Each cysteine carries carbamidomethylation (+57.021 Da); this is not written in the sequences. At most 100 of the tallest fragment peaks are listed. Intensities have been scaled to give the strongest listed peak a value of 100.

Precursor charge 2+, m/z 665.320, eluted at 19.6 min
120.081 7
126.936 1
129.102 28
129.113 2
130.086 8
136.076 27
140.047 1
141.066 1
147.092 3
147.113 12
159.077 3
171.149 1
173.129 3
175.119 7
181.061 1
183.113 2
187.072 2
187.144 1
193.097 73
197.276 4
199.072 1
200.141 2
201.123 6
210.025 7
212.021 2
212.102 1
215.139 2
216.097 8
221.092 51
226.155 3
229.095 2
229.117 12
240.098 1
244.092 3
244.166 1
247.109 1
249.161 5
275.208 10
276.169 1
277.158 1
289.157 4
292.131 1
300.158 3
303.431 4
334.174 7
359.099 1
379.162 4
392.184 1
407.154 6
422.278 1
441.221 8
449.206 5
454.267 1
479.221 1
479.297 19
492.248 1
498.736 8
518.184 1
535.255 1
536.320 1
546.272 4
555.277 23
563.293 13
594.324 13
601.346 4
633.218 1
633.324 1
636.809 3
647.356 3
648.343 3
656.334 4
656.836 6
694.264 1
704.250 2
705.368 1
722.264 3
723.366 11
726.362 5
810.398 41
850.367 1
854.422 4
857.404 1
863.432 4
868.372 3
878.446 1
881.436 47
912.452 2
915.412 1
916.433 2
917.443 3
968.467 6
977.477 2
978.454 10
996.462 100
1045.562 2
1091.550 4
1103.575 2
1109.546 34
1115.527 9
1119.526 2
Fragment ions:
ion	m/z
imm(F)	120.081
y1-H2O	129.102
y1-NH3	130.086
imm(Y)	136.076
internal AS-H2O	141.066
y1	147.113
internal AS	159.077
internal DA	187.072
a2	193.097
internal ID-CO	201.123
b2	221.092
internal ID	229.117
y2	275.208
internal FK	276.169
b3	334.174
internal YID	392.184
y3	422.278
y8(2+)	441.221
b4	449.206
y4	479.297
y9(2+)	498.736
y10-H2O(2+)	546.272
y10(2+)	555.277
y5	594.324
y11(2+)	636.809
y6	723.366
y7	810.398
y8-H2O	863.432
y8	881.436
y9-H2O	978.454
y9	996.462
y10	1109.546
Possible peptides:
1. GYIDASEDGFKK - secure
Elemental formula: C59H88N14O21; Theoretical neutral mass: 1328.6248 Da; Matched intensity: 75%; Bonds covered: 11 of 11; Protein match: Spectrin alpha chain, non-erythrocytic 1 (Sptan1, A0A2B4S4N9); Organism: Stylophora pistillata; Precursor neutral mass: 1328.625 Da

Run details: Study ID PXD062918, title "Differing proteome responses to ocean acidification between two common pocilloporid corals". The sample was obtained from Stylophora pistillata. The peptides result from digestion with trypsin. Tandem mass spectra were obtained by HCD.